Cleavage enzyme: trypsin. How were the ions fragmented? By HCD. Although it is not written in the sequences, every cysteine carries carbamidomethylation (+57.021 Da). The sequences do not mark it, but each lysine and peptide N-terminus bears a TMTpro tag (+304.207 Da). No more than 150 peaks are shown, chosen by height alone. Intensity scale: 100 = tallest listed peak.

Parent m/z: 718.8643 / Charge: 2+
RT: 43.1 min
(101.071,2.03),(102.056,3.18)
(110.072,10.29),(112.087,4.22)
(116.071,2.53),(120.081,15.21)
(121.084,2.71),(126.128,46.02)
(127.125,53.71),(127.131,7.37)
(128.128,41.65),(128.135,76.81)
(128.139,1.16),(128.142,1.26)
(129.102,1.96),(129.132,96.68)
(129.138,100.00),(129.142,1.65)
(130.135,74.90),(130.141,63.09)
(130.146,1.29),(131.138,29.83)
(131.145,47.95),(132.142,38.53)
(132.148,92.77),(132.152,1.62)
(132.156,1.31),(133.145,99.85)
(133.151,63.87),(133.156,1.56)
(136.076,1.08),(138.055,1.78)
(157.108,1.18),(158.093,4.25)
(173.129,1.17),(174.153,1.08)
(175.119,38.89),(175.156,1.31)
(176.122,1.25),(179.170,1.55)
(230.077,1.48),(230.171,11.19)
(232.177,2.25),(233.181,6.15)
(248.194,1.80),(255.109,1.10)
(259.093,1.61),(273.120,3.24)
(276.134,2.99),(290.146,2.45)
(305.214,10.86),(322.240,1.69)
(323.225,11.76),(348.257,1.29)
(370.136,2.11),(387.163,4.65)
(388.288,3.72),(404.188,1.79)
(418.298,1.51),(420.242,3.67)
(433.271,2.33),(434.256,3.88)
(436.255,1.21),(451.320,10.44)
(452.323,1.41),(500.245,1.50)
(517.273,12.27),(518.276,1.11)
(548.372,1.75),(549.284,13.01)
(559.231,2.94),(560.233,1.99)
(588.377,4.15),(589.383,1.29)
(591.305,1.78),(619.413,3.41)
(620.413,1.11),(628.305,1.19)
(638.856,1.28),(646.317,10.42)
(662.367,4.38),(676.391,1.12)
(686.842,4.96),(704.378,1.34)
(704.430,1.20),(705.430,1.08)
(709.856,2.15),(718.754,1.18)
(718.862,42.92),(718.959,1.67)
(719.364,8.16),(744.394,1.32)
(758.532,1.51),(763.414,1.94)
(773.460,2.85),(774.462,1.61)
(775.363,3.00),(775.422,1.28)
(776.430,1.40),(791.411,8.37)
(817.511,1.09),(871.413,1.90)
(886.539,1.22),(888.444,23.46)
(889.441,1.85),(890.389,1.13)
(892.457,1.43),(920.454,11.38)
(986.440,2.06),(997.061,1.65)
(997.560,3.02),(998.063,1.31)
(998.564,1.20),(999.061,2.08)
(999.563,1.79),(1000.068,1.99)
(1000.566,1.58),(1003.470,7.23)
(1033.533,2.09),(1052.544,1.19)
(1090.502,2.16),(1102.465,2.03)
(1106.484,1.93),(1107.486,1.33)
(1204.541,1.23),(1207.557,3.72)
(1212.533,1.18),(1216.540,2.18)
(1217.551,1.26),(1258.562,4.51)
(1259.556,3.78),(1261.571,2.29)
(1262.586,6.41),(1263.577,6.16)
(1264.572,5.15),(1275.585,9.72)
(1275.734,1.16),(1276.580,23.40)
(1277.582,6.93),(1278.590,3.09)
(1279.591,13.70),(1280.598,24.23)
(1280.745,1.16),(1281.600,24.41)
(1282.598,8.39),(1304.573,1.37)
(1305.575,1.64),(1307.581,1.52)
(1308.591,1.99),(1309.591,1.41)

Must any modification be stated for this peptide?
The answer is yes: deamidation on Q4.

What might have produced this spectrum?
EDLQ[+0.9840]ELNDR
Confidence in the match: almost certain

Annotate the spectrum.
immonium E (102.056), immonium R-17 (112.087), reporter (126.128), reporter (127.125), reporter (127.131), reporter (128.128), reporter (128.135), reporter (128.139), reporter (128.142), reporter (129.132), reporter (129.138), reporter (129.142), reporter (130.135), reporter (130.141), reporter (130.146), reporter (131.138), reporter (131.145), reporter (132.142), reporter (132.148), reporter (132.152), reporter (133.145), reporter (133.151), reporter (133.156), y1-18 (157.108), y1-17 (158.093), y1 (175.119), y1 iso1 (176.122), y2-17 (273.120), y2 (290.146), whole tag (305.214), y3-17 (387.163), y3 (404.188), b1 (434.256), y4-17 (500.245), y4 (517.273), y4 iso1 (518.276), b2 (549.284), y5-18 (628.305), y5 (646.317), b3 (662.367), p-18^2 (709.856), p^2 (718.862), p^2 iso1 (719.364), a4 (763.414), y6 (775.363), b4 (791.411), y7-17 (871.413), y7 (888.444), y7 iso1 (889.441), a5 (892.457), b5 (920.454), y8-17 (986.440), y8 (1003.470), b6 (1033.533)

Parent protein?
Prelamin-A/C (LMNA, P02545, Homo sapiens), residues 33 to 41.